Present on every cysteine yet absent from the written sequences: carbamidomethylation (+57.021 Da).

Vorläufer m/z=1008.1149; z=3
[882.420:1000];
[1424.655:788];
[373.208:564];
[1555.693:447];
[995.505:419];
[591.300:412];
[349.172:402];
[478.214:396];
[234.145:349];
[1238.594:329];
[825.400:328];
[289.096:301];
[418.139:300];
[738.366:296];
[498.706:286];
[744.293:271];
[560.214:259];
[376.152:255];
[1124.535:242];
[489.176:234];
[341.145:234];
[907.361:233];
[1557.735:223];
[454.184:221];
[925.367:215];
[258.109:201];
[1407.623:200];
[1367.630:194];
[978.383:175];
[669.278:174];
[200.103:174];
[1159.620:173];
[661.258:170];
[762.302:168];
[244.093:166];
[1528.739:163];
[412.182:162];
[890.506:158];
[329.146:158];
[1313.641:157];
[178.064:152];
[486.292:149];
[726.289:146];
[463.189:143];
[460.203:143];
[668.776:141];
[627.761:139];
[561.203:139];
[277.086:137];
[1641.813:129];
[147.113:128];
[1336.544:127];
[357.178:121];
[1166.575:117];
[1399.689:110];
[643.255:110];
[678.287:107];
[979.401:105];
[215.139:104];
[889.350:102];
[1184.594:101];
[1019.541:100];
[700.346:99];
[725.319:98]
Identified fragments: [(147.113, "y(1)"), (234.145, "y(2)"), (349.172, "y(3)"), (478.214, "y(4)"), (591.300, "y(5)"), (738.366, "y(6)"), (825.400, "y(7)"), (882.420, "y(8)"), (995.505, "y(9)"), (1238.594, "y(11)"), (1367.630, "y(12)"), (1424.655, "y(13)"), (1555.693, "y(14)"), (289.096, "b(2)"), (418.139, "b(3)"), (489.176, "b(4)"), (560.214, "b(5)"), (661.258, "b(6)"), (762.302, "b(7)"), (925.367, "b(8)"), (460.203, "y(4)-H2O"), (1407.623, "y(13)-NH3"), (643.255, "b(6)-H2O"), (744.293, "b(7)-H2O"), (907.361, "b(8)-H2O"), (1336.544, "b(12)-H2O"), (200.103, "internal AQ"), (215.139, "internal TL"), (244.093, "internal EN"), (258.109, "internal QE"), (329.146, "internal QEA"), (357.178, "internal NEL")]
Top candidate: CQEAATTYAQETLMGENELGSFLEDSK (prob. 99%)
Intensity explained: 63% | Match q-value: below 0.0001 | Protein's organism: Bdellovibrio bacteriovorus | Residues the ladder does not order: C1-Q2, A9-L13, N17-E18

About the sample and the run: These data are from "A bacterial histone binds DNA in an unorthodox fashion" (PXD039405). Sample details: organism: Bdellovibrio bacteriovorus; material: cells; extract: whole cell extract; method: Q Exactive, HCD, 120 min gradient. The proteins were cleaved with trypsin. Fragment ions were generated by HCD.